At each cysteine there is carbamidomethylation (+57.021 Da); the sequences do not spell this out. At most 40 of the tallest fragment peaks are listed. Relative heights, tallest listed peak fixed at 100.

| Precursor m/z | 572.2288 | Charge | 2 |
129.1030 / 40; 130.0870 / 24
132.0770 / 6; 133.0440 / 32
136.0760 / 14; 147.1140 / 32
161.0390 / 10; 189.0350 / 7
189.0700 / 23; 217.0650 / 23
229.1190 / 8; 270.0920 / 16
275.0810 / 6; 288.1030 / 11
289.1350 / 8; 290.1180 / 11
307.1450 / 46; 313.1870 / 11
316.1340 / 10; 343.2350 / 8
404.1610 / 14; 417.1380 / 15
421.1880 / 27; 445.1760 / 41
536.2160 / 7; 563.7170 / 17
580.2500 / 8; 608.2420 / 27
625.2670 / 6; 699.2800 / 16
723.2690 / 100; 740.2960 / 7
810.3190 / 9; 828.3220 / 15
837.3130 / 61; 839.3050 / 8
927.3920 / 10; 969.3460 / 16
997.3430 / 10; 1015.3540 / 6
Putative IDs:
1) M[+15.9949]S[-18.0106]VEYDNCK | probable
Elemental formula: C46H70N12O18S2
Monoisotopic mass: 1142.4372 Da
Precursor mass error: +5.1 ppm
Bonds covered: 7 of 8
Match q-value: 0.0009
Stretches of unproven order: M1-S2
Annotated peaks: 723.2690 is b6 | 837.3130 is b7 | 307.1450 is y2 | 445.1760 is b4 | 129.1030 is y1-H2O | 133.0440 is immonium C(cam) | 147.1140 is y1 | 608.2420 is b5 | 421.1880 is y3 | 130.0870 is y1-NH3 | 189.0700 is a2 | 217.0650 is b2 | 563.7170 is p-NH3++ | 969.3460 is a8 | 699.2800 is y5 | 828.3220 is y6 | 136.0760 is immonium Y | 404.1610 is y3-NH3 | 290.1180 is y2-NH3 | 316.1340 is b3 | 927.3920 is y7 | 997.3430 is b8 | 810.3190 is y6-H2O | 580.2500 is a5 | 229.1190 is int VE | 289.1350 is y2-H2O | 536.2160 is y4 | 275.0810 is int NC

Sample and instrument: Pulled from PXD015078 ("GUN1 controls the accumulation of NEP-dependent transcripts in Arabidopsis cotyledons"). Sample origin: Arabidopsis thaliana. Recorded for this sample: strain: Col-0; genotype: wild type; material: seedlings (cotyledons); treatment: lincomycin; time: 6 days after sowing; extract: soluble protein fraction. Proteins were cut into peptides with trypsin. What were the spectra measured on? Q Exactive.